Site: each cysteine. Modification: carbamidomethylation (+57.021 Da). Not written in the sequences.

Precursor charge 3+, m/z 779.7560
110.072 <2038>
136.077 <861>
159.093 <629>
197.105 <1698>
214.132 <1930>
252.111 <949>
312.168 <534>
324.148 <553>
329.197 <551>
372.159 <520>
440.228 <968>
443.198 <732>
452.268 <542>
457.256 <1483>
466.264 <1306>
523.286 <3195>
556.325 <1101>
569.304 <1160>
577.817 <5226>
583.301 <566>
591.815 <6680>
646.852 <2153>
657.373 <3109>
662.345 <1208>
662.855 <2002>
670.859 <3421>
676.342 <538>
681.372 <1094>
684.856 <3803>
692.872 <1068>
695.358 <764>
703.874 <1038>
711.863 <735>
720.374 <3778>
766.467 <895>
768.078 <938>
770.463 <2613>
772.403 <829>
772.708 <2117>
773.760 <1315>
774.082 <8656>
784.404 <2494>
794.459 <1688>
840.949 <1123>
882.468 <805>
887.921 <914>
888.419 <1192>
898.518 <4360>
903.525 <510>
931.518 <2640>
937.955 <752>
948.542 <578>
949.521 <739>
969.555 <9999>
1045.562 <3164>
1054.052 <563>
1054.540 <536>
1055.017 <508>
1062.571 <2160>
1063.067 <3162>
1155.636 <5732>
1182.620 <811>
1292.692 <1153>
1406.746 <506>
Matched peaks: 329.20 -> y3 +GPR, 457.26 -> y5 +GA, 556.33 -> y6 +V, 657.37 -> y7 +T, 770.46 -> y8 +L, 898.52 -> y9 +Q, 969.56 -> y10 +A, 1155.64 -> y11 +W, 1292.69 -> y12 +H, 646.85 -> y12²⁺, 1406.75 -> y13 +N, 703.87 -> y13²⁺, 772.40 -> y14²⁺ +H, 949.52 -> y17²⁺ +IQL, 1062.57 -> y19²⁺ +PE, 214.13 -> b2 +GR, 440.23 -> b4 +PE, 681.37 -> b6 +IQ, 794.46 -> b7 +L, 931.52 -> b8 +H, 466.26 -> b8²⁺, 1045.56 -> b9 +N, 523.29 -> b9²⁺, 1182.62 -> b10 +H, 591.82 -> b10²⁺, 684.86 -> b11²⁺ +W, 720.37 -> b12²⁺ +A, 784.40 -> b13²⁺ +Q, 840.95 -> b14²⁺ +L, 312.17 -> y3-NH3, 695.36 -> y13-NH3²⁺, 1054.05 -> y19-NH3²⁺, 197.11 -> b2-NH3, 583.30 -> b10-NH3²⁺, 676.34 -> b11-NH3²⁺, 711.86 -> b12-NH3²⁺, 882.47 -> b15-H2O²⁺, 766.47 -> a7, 903.53 -> a8, 774.08 -> precursor-NH3³⁺, 252.11 -> internal HN, 324.15 -> internal HW, 110.07 -> imm H, 159.09 -> imm W, 1063.07 -> y19²⁺ iso1
Best hit: GRPEIQLHNHWAQLTVGAGPR
Confidence in the match: 0.99
PTMs: none
Calculated monoisotopic mass: 2336.2250 Da
Mass error: +9.0 ppm
Matched intensity: 79%
Bond coverage: 14 of 20
Taxon: Homo sapiens
Precursor neutral mass: 2336.246 Da

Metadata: Organism of origin: Homo sapiens. Precursors were fragmented using HCD.